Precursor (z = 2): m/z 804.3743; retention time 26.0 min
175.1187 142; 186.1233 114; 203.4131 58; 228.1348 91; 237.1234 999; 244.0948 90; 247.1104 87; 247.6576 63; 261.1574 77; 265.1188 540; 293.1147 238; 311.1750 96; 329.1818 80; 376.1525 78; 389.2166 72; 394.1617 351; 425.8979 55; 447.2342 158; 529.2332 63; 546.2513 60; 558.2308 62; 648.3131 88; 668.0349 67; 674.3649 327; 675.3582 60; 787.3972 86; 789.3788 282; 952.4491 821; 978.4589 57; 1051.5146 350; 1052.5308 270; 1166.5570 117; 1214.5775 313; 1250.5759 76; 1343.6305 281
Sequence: TYEYVYDNLSANR
ID confidence: 99%
Monoisotopic mass: 1606.7264 Da | Precursor error: +4.8 ppm | Matched intensity: 75% | Cleavages seen: 8 of 12 | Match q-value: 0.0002 | Precursor neutral mass: 1606.734 Da
Fragment assignments:
237.1234  a2+
952.4491  y8+
265.1188  b2+
394.1617  b3+
1051.5146  y9+
674.3649  y6+
1214.5775  y10+
789.3788  y7+
1343.6305  y11+
293.1147  internal YE
447.2342  y4+
175.1187  y1+
228.1348  internal NL
247.1104  b2-H2O+
376.1525  b3-H2O+

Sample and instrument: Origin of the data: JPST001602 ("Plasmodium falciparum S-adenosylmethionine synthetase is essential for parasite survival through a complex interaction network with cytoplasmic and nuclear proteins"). Recorded for this sample: organism: Plasmodium falciparum; strain: NF54; extract: streptavidin pull-down of biotinylated proteins; method: nanoLC-MS/MS Orbitrap Exploris 480 DDA positive mode. The peptides come from proteins digested with trypsin. The technique used to fragment the peptides was HCD.